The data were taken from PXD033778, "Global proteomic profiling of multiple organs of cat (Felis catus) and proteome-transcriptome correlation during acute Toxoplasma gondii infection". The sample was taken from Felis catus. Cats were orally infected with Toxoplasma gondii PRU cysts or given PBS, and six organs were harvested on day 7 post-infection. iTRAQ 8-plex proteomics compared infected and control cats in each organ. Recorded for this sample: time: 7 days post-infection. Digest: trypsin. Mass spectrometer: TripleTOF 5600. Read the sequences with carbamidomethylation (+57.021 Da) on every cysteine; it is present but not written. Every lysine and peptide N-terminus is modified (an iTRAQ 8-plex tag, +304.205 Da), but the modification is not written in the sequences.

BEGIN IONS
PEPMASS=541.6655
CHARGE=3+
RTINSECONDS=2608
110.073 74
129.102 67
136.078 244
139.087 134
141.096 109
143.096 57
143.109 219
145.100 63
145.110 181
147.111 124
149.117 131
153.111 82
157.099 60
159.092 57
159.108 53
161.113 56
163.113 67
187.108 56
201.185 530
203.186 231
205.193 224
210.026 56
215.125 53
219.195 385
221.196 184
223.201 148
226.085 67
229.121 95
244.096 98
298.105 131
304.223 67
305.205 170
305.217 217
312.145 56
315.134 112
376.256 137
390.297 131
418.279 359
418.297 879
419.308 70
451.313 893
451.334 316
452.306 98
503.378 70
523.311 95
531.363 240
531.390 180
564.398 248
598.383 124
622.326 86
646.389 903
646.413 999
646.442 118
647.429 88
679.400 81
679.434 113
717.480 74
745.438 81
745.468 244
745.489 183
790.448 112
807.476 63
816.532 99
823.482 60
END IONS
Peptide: ILDVAQDLK
Probability: 99%
Chemical formula: C59[13C]14H127N17[15N]2O21; Calculated mass: 1621.9864 Da; Mass error: -7.2 ppm; Share of listed intensity explained: 34%; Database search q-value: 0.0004; From protein: CCR4-NOT transcription complex subunit 1 (CNOT1, A0ABI7VZ54); Position in protein: 560-568; Organism: Felis catus; Neutral mass: 1621.975 Da
Assigned peaks: 390.30 is a1 | 418.30 is b1 | 451.31 is y1 | 503.38 is a2 | 531.39 is b2 | 564.40 is y2 | 646.41 is b3 | 679.43 is y3 | 717.48 is a4 | 745.47 is b4 | 790.45 is y4-NH3 | 807.48 is y4